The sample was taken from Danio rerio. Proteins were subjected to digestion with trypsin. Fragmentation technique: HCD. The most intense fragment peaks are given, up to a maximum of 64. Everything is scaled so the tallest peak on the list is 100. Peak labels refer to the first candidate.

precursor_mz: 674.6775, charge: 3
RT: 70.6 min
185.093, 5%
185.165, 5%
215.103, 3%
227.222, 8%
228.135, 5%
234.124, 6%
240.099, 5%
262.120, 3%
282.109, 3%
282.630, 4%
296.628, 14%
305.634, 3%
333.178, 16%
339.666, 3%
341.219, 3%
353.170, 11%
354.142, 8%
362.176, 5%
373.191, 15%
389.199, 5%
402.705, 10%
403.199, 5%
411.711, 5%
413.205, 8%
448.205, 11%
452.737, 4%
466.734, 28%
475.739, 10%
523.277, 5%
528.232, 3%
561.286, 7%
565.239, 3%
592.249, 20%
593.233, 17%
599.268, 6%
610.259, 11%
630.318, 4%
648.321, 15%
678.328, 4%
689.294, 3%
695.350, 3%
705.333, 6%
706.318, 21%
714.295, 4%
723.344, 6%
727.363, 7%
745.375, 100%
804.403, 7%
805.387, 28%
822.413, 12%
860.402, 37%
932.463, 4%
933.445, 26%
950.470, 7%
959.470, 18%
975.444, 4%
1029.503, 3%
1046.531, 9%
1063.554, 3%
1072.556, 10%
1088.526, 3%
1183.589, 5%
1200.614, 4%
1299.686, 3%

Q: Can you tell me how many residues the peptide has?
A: The peptide is 18 residues long.

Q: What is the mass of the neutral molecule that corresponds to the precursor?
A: It comes to 2021.011 Da, via (m/z − 1.00728) × 3.

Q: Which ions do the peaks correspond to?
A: y3 (333.178) | y4 (448.205) | y5 (561.286) | y6 (648.321) | y7 (745.375) | y7 2+ (373.191) | y8 (860.402) | y9 (959.470) | y10 (1072.556) | y11 (1200.614) | y12 (1299.686) | b5 (610.259) | b5 2+ (305.634) | b6 (723.344) | b6 2+ (362.176) | b7 (822.413) | b7 2+ (411.711) | b8 (950.470) | b8 2+ (475.739) | b9 (1063.554) | y7-H2O (727.363) | y11-NH3 (1183.589) | b2-NH3 (240.099) | b3-H2O (354.142) | b5-H2O (592.249) | b5-NH3 (593.233) | b5-H2O 2+ (296.628) | b6-H2O (705.333) | b6-NH3 (706.318) | b6-H2O 2+ (353.170) | b7-H2O (804.403) | b7-NH3 (805.387) | b7-H2O 2+ (402.705) | b7-NH3 2+ (403.199) | b8-H2O (932.463) | b8-NH3 (933.445) | b8-H2O 2+ (466.734) | b9-NH3 (1046.531) | b9-H2O 2+ (523.277) | a6 (695.350) | int PS (185.093) | int VD (215.103) | int VQ (228.135) | int IVQ (341.219) | int DPSL (413.205) | int PSLDGE (599.268)

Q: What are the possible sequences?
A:
1) QQDTHIVQLVDPSLDGEK 0.99